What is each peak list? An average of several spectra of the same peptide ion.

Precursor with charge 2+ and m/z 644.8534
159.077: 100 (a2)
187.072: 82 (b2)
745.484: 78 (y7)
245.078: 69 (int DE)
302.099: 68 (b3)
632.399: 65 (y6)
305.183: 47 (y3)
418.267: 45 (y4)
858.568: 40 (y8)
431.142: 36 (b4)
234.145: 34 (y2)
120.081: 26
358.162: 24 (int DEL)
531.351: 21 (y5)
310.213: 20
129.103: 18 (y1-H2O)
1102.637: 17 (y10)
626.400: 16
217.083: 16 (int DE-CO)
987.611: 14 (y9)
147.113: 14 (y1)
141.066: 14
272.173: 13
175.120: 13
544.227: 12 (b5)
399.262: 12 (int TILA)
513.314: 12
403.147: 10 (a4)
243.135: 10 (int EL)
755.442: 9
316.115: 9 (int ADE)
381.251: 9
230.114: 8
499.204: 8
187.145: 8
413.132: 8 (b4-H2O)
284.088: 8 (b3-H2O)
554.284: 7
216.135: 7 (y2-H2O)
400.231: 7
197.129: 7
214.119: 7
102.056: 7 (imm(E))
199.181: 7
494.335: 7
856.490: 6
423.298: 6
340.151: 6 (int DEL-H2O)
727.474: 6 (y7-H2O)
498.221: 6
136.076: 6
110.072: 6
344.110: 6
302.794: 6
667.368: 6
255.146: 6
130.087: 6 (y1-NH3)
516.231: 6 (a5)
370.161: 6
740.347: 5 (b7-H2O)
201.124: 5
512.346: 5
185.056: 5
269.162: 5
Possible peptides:
* DADELLTILASK | confident, 99%
Modified residues: none; Elemental formula: C56H97N13O21; Calculated monoisotopic mass: 1287.6922 Da; Intensity explained: 77%; Bonds covered: 10 of 11

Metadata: The sample was taken from Escherichia coli. Which fragmentation method? HCD.